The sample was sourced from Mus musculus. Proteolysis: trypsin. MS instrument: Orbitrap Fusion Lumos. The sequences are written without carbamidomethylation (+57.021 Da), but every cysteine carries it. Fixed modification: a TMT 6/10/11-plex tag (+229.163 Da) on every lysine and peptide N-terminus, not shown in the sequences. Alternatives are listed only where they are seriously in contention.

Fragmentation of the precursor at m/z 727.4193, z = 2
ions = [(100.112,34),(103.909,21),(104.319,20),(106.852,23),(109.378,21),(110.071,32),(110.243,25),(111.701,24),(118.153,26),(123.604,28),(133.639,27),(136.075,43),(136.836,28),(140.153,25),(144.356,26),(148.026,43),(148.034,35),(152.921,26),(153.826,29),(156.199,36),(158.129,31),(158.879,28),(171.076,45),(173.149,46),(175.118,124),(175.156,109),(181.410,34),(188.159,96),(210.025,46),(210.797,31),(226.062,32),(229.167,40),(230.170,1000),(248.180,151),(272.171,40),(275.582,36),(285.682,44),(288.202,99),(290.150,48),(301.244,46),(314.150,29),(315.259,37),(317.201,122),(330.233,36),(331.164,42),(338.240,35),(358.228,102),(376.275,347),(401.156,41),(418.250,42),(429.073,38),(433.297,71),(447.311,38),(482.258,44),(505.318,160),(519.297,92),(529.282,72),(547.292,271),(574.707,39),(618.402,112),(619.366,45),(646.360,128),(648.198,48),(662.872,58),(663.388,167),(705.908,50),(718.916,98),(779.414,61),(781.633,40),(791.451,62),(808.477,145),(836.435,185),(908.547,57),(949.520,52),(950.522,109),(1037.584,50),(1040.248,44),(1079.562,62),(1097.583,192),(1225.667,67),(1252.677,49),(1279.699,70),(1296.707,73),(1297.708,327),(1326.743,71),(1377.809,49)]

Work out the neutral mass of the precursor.
1452.824 Da; that is (m/z − 1.00728) times 2.

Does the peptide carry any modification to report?
Yes, it bears oxidation to kynurenine on W5.

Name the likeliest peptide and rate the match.
STEVW(+3.99)IEK
Assignment confidence: 90%

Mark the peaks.
mz,ion
230.17,intact tag
317.20,b_1
376.28,y_1
418.25,b_2
505.32,y_2
519.30,a_3
529.28,b_3-H2O
547.29,b_3
618.40,y_3
646.36,b_4
791.45,y_4-NH3
808.48,y_4
836.44,b_5
949.52,b_6

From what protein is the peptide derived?
Nesprin-2 (Syne2, Q6ZWQ0), residues 3786 to 3793.

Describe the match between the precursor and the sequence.
The calculated m/z is 727.4188, so the error is +0.7 ppm.

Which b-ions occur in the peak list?
b1, b2, b3, b4, b5 and b6.

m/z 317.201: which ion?
mz=317.201; ion=b_1; description=the first residue (S), charge 1+